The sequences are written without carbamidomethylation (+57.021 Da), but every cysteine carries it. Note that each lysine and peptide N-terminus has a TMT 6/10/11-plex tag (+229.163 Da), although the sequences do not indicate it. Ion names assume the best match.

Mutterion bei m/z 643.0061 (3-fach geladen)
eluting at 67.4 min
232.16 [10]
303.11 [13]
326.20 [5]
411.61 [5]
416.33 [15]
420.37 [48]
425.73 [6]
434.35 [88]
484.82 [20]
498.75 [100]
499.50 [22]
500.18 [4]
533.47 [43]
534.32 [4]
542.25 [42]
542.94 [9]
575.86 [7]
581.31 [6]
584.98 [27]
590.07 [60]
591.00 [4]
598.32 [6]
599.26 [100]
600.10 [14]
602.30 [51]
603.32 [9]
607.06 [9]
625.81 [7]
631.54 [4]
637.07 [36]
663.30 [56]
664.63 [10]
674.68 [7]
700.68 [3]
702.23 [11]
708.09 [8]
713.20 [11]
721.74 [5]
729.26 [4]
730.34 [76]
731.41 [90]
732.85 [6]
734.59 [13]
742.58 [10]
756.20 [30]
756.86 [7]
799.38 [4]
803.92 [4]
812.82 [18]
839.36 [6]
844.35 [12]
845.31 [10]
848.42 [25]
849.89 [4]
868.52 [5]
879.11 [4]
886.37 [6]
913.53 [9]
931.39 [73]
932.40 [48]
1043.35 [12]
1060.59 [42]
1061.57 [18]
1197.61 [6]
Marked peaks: y2 232.16; y3 303.11; y4 416.33; y5 602.30; y6 731.41; y7 844.35; y8 931.39; y9 1060.59; y10 1197.61; y11 2+ 664.63; y12 2+ 721.74; b5 730.34; b6 2+ 434.35; b7 2+ 498.75; b8 2+ 542.25; b10 2+ 663.30; b11 2+ 756.20; b12 2+ 812.82; b13 2+ 848.42; b4-H2O 581.31; b8-H2O 2+ 533.47; b12-H2O 2+ 803.92; b4 or y10 2+ 599.26; precursor-H2O 3+ 637.07; y5 isotope 603.32; y8 isotope 932.40; y9 isotope 1061.57
First choice: ALANMHESLEWLAGR (99%)
Precursor error: -1.0 ppm | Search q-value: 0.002 | Observed mass: 1925.996 Da

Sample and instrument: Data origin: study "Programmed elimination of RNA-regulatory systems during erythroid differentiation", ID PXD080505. Species in the dataset: Homo sapiens and Mus musculus. Protease: trypsin. Ion dissociation was performed by CID. The fragment scans are low resolution (about ±0.5 m/z).